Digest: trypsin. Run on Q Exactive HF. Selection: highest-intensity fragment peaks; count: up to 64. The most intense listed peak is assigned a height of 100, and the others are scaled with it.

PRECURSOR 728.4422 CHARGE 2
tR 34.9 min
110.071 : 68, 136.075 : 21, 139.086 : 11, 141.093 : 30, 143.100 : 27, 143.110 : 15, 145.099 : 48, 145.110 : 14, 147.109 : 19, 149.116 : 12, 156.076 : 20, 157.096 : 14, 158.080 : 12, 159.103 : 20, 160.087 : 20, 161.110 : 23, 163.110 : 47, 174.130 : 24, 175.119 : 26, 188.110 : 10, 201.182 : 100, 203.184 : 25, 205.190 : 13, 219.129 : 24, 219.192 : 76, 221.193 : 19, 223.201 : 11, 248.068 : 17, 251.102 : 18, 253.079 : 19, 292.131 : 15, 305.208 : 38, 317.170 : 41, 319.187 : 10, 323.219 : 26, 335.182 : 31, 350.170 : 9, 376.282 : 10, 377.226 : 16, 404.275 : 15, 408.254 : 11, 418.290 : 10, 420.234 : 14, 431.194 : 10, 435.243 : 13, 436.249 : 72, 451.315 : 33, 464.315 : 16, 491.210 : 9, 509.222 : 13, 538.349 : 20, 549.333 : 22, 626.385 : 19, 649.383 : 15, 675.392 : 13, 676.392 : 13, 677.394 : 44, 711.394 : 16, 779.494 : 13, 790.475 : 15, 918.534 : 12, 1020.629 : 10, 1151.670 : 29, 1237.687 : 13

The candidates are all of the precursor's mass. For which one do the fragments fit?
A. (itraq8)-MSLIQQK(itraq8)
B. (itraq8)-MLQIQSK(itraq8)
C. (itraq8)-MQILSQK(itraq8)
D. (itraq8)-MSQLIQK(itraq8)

Best fit: B
b and y ions matched to peaks: 3 for A, 9 for B, 6 for C and 3 for D.

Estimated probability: 95%
Assigned peaks:
305.208,intact tag
408.254,a1
436.249,b1
451.315,y1
538.349,y2
549.333,b2
649.383,y3-NH3
677.394,b3
779.494,y4
790.475,b4
918.534,b5
1020.629,y6